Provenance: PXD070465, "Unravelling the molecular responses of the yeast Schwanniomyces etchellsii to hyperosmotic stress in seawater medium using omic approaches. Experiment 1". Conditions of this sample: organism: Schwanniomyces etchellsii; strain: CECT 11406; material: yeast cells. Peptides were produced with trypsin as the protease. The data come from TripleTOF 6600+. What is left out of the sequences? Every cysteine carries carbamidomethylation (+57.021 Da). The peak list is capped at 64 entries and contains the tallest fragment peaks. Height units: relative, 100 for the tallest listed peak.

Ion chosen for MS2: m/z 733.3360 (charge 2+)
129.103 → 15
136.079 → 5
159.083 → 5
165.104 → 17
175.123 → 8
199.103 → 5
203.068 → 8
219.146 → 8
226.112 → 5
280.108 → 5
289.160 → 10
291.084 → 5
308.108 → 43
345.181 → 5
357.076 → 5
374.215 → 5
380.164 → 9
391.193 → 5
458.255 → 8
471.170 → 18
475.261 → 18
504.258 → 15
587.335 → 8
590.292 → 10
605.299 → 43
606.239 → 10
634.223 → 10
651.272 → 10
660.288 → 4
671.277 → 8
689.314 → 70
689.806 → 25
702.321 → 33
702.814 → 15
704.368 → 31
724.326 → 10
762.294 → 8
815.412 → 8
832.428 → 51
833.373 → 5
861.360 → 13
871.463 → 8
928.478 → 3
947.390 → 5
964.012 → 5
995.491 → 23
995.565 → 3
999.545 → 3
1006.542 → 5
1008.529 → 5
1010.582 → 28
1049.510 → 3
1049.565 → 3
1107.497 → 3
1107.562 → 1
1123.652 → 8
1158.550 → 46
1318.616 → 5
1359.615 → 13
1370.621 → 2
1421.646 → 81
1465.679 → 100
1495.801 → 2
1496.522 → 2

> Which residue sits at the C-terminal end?
R, arginine.

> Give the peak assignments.
280.108 a2, 289.160 y3, 308.108 b2, 471.170 b3, 504.258 y5, 605.299 y6, 606.239 a4, 634.223 b4, 651.272 y11-NH3^2+, 704.368 y7, 724.326 precursor-H2O^2+, 762.294 b5, 815.412 y8-NH3, 832.428 y8, 861.360 b6, 995.491 y9, 1158.550 y10

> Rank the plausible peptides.
FCYYQVTSQGGR (very likely)

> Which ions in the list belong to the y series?
y3, y5, y6, y7, y8, y9 and y10.

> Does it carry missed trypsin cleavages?
None present.